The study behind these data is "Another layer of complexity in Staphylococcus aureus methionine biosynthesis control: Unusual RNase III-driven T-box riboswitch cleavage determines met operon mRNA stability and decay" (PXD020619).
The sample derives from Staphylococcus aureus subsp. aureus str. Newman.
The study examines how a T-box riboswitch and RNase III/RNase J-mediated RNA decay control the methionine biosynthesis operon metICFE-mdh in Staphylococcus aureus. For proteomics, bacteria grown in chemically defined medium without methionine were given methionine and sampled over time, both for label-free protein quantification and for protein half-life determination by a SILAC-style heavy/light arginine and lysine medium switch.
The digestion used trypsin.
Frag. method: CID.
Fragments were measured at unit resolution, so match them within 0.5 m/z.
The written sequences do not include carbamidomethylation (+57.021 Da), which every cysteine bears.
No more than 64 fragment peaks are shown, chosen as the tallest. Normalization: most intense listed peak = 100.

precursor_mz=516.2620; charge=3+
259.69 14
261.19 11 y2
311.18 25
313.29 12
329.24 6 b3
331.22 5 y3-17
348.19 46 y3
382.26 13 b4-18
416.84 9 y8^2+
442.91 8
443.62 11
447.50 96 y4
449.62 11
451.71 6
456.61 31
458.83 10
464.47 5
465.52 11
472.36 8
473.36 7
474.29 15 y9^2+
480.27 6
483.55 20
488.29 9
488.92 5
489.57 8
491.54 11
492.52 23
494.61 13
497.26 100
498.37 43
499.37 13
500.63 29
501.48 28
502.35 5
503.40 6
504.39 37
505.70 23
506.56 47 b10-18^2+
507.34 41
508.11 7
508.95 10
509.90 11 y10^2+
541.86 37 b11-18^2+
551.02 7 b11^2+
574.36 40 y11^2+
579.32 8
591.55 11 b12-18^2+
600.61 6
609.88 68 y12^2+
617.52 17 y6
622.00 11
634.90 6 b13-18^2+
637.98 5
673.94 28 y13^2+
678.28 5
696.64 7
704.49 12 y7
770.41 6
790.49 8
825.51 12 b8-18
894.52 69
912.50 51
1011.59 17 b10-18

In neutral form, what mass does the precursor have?
Evaluating 3 × (m/z − 1.00728) gives 1545.764 Da.

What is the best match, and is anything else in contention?
EAQAEADKSVAVSNK, probability 0.99